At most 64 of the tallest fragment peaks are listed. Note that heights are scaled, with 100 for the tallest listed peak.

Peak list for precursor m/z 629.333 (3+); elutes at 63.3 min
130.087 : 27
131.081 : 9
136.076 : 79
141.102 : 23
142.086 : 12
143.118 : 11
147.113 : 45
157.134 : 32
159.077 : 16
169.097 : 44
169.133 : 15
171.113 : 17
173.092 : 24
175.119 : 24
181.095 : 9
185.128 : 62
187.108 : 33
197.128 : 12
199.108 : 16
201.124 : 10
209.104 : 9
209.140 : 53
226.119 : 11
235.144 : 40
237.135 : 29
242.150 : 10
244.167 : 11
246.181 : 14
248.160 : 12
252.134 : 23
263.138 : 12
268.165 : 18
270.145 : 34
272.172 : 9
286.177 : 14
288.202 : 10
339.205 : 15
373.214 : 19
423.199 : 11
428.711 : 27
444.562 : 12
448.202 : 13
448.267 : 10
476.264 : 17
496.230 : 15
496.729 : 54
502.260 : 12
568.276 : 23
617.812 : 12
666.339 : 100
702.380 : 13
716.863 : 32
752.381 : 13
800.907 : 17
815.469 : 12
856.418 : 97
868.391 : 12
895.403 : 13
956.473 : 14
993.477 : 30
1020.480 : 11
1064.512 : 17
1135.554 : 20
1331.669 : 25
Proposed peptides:
* IATPATPVAAHPQEETPR [secure, 99%]
Formula: C82H132N24O27
Theoretical neutral mass: 1884.9694 Da
Explained intensity: 58%
Bond coverage: 13 of 17
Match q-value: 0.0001
Protein: Bromo domain-containing protein (bet-2, Q20947)
Residues: 515-532
Organism: Caenorhabditis elegans
Ions assigned:
mz,ion
141.102,internal-PA-CO
143.118,internal-VA-CO
157.134,a2
169.097,internal-PA
169.133,internal-PV-CO
171.113,internal-VA
173.092,internal-AT
175.119,y1
185.128,b2
197.128,internal-PV
199.108,internal-TP
209.104,internal-AH
226.119,internal-PQ
242.150,internal-VAA
252.134,internal-ATP-H2O
268.165,b3-H2O
270.145,internal-ATP
272.172,y2
286.177,b3
339.205,internal-PVAA
428.711,y7++
476.264,internal-PVAAH
502.260,y4
568.276,y10++
617.812,y11++
666.339,y12++
716.863,y13++
752.381,y14++
800.907,y15++
856.418,y7
993.477,y8
1064.512,y9
1135.554,y10
1331.669,y12

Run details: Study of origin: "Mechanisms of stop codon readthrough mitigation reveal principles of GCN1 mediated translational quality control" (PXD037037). Organisms in this study: Caenorhabditis elegans and Homo sapiens. The peptides come from proteins digested with trypsin. The instrument was Q Exactive HF, and the fragmentation method was HCD.